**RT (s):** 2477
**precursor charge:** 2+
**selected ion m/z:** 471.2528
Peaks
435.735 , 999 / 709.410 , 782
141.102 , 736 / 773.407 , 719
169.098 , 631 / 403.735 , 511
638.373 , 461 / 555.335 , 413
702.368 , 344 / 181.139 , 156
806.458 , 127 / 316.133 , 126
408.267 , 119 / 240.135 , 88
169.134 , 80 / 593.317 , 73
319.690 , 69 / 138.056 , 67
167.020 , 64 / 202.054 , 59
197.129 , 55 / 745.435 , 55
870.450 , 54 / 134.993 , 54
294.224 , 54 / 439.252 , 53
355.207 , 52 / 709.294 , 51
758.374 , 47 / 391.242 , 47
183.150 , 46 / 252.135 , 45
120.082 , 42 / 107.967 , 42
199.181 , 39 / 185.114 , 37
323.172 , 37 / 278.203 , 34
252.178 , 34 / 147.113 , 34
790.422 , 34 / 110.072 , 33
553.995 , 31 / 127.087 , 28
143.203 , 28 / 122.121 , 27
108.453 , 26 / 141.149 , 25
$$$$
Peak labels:
* 181.139 = y1
* 294.224 = y2
* 408.267 = y3
* 555.335 = y4
* 702.368 = y5
* 773.407 = y6
* 435.735 = y7^2+
* 169.098 = b2
* 240.135 = b3
* 391.242 = y3-NH3
* 638.373 = y5-CH4SO
* 709.410 = y6-CH4SO
* 806.458 = y7-CH4SO
* 403.735 = y7-CH4SO^2+
* 323.172 = b4-CH4SO
* 141.102 = a2
* 439.252 = p-CH4SO^2+
* 316.133 = int. PAM[+15.9949]
* 120.082 = immonium F
Peptide candidates:
* APAM[+15.9949]FNIR[+6.0201]: firm
Explained intensity: 83% | Bond coverage: 7 of 7 | Protein's organism: Homo sapiens | Neutral mass: 940.491 Da | Residues the ladder does not order: none

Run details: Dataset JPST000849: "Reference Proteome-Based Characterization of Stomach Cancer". The sample derives from Homo sapiens. The peptides come from proteins digested with trypsin. Precursors were fragmented using HCD; instrument: Q Exactive.